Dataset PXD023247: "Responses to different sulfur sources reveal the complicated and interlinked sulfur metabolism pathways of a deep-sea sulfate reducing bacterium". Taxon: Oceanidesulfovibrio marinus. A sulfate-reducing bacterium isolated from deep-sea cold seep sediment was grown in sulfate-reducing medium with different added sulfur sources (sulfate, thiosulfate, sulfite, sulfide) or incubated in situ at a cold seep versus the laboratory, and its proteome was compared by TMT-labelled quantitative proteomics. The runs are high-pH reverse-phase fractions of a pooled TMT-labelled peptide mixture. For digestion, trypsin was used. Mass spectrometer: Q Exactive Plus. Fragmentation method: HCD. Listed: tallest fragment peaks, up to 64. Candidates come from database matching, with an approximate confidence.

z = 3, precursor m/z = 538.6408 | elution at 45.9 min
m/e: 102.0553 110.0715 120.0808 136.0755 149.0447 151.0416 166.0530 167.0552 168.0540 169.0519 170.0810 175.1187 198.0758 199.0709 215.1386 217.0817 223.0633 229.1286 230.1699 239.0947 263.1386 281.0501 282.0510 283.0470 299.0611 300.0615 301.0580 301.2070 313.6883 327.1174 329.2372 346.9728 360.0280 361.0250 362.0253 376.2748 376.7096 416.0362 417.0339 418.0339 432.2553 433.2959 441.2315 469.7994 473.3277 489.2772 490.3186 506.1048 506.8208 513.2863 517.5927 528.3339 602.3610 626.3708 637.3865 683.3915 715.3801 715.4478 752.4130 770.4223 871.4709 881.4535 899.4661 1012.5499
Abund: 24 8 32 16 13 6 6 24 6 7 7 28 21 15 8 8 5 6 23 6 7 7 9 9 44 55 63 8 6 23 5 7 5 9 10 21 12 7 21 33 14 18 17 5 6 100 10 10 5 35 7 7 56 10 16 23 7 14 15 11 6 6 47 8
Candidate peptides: {"(+229.16)-APDLGSEILGSVAR": "99%"}
Formula: C67[13C]4H121N18[15N]O23
Theoretical neutral mass: 1612.8987 Da
Intensity explained: 40%
Bonds covered: 10 of 13
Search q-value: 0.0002
Precursor neutral mass: 1612.901 Da
Order taken from the database: P2-D3, S11-A13
Matched peaks: y1 (175.12), y4 (432.26), y5 (489.28), y6 (602.36), y7 (715.45), b1 (301.21), b3 (513.29), b4 (626.37), b5 (683.39), b6 (770.42), b7 (899.47), b8 (1012.55), y2-NH3 (229.13), b6-H2O (752.41), b7-H2O (881.45), a7 (871.47), immonium E (102.06), tag ion (230.17)